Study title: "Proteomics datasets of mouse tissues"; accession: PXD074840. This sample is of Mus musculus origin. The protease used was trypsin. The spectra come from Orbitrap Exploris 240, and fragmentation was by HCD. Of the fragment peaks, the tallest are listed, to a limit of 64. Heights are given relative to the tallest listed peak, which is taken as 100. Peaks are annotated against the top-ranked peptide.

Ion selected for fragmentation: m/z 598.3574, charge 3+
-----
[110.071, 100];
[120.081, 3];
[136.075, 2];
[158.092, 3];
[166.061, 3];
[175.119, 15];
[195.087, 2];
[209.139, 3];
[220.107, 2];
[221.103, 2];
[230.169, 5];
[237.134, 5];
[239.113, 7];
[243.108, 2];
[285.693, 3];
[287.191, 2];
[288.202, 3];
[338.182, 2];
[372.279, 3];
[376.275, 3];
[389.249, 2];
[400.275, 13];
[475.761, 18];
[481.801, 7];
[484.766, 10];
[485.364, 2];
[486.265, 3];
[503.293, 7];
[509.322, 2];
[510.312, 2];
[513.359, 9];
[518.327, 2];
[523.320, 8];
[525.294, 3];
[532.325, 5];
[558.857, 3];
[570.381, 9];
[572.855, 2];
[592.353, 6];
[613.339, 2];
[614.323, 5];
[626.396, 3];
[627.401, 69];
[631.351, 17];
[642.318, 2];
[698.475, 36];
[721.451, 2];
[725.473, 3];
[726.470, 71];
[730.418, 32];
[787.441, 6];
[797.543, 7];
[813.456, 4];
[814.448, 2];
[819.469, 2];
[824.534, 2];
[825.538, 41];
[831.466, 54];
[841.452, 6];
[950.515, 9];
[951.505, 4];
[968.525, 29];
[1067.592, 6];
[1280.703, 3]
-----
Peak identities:
m/z 175.12: y1 +R
m/z 288.20: y2 +L
m/z 389.25: y3 +T
m/z 503.29: y4 +N
m/z 631.35: y5 +Q
m/z 730.42: y6 +V
m/z 831.47: y7 +T
m/z 968.53: y8 +H
m/z 484.77: y8++
m/z 1067.59: y9 +V
m/z 1280.70: y12 +GGV
m/z 287.19: b1 +[+229.1629]-G
m/z 400.28: b2 +L
m/z 513.36: b3 +L
m/z 570.38: b4 +G
m/z 627.40: b5 +G
m/z 726.47: b6 +V
m/z 825.54: b7 +V
m/z 481.80: b8++ +H
m/z 532.33: b9++ +T
m/z 158.09: y1-NH3
m/z 486.27: y4-NH3
m/z 613.34: y5-H2O
m/z 614.32: y5-NH3
m/z 813.46: y7-H2O
m/z 814.45: y7-NH3
m/z 950.52: y8-H2O
m/z 951.51: y8-NH3
m/z 475.76: y8-H2O++
m/z 525.29: y9-H2O++
m/z 523.32: b9-H2O++
m/z 572.86: b10-H2O++
m/z 372.28: a2
m/z 485.36: a3
m/z 698.48: a6
m/z 797.54: a7
m/z 592.35: p-H2O+++
m/z 209.14: internal VH-CO
m/z 221.10: internal HT-H2O
m/z 237.13: internal VH
m/z 239.11: internal HT
m/z 243.11: internal QN
m/z 338.18: internal VHT
m/z 110.07: H immonium
m/z 230.17: tag ion
Candidate sequences: {"[+229.1629]-GLLGGVVHTVQNTLR": 0.99}
Mods: a TMT 6/10/11-plex tag on the N-terminus
Calculated mass: 1792.0522 Da
Matched intensity: 93%
Source protein: Perilipin-1 (Plin1, Q8CGN5)
Position in protein: 332-346
Neutral mass: 1792.050 Da
Order taken from the database: none